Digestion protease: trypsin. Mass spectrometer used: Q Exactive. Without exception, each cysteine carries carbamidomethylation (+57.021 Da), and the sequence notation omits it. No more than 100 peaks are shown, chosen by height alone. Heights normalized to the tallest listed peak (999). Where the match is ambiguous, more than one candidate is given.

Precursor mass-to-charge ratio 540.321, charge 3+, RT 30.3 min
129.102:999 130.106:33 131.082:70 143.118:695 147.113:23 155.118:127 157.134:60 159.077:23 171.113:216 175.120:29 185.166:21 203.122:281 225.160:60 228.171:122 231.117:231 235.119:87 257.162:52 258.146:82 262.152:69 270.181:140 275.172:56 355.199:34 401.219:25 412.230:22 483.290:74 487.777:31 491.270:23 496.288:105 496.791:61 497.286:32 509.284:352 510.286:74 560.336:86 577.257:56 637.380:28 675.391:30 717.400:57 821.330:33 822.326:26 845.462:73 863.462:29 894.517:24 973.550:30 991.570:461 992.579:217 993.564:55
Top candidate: GLVMVKPGSIKPHQK
ID confidence: 0.99
Molecular formula: C73H127N21O18S | Bonds covered: 11 of 14 | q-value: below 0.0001 | Precursor neutral mass: 1617.941 Da
Peak labels:
- y1-H2O, 129.102
- y1-H2O 13C, 130.106
- a2, 143.118
- y1, 147.113
- b2, 171.113
- int. VM-CO, 203.122
- int. VK, 228.171
- int. VM, 231.117
- int. PH, 235.119
- y2-H2O, 257.162
- y2-NH3, 258.146
- b3, 270.181
- y2, 275.172
- int. PGSI, 355.199
- b4, 401.219
- y3, 412.230
- int. PGSIK, 483.290
- y9-NH3^2+, 487.777
- y4-H2O, 491.270
- y9^2+, 496.288
- y9^2+ 13C, 496.791
- y4, 509.284
- y4 13C, 510.286
- y10^2+, 560.336
- y5, 637.380
- y12^2+, 675.391
- y8, 894.517
- y9, 991.570
- y9 13C, 992.579